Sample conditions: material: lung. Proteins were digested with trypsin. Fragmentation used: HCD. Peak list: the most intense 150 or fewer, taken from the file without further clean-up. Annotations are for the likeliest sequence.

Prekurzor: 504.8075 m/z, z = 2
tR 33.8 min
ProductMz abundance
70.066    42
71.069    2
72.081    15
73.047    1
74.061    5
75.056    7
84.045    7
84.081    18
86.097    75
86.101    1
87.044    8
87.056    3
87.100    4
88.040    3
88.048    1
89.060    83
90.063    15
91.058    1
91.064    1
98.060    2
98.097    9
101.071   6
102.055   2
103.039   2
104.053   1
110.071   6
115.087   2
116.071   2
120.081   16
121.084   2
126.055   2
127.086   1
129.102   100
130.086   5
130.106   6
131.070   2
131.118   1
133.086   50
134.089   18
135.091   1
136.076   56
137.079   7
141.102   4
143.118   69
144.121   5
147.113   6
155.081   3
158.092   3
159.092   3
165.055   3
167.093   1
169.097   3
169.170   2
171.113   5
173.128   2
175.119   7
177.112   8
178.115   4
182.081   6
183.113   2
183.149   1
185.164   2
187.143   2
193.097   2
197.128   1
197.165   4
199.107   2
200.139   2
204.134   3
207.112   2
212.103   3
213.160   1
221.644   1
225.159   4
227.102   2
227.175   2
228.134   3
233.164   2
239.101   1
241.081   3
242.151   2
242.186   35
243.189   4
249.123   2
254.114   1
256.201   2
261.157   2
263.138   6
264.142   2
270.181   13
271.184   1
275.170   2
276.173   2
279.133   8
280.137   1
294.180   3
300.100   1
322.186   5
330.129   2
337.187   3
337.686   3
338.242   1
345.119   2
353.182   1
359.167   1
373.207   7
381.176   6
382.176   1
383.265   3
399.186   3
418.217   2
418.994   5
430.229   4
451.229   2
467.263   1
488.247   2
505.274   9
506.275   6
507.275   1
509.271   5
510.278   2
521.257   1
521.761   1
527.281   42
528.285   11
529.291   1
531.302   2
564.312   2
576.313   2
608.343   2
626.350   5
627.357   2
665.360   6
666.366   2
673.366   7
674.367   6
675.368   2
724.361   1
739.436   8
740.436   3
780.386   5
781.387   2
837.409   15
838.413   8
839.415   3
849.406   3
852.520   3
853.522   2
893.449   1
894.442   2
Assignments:
129.102: a1+
86.097: L/I immonium
527.281: y5+
70.066: P immonium
242.186: a2+
84.081: K-NH3 immonium
72.081: V immonium
270.181: b2+
528.285: y5+ isotope
739.436: y7+
373.207: y3+
84.045: E-H2O immonium
147.113: y1+
381.176: int. PGPE
130.106: a1+ isotope
509.271: y5-H2O+
626.350: y6+
130.086: y1-NH3+
430.229: y4+
243.189: a2+ isotope
383.265: b3+
852.520: y8+
740.436: y7+ isotope
155.081: int. PG
102.055: E immonium
227.175: int. LL
71.069: P immonium isotope
227.102: int. PE
185.164: int. LV-CO
199.107: int. PE-CO
510.278: y5-H2O+ isotope
608.343: y6-H2O+
853.522: y8+ isotope
627.357: y6+ isotope
127.086: int. PG-CO
197.128: int. VP
213.160: int. LV
271.184: b2+ isotope
382.176: int. PGPE isotope
529.291: y5+ 2nd isotope
Matches: {"(+57.02)-VLLVPGPEK": "75%"}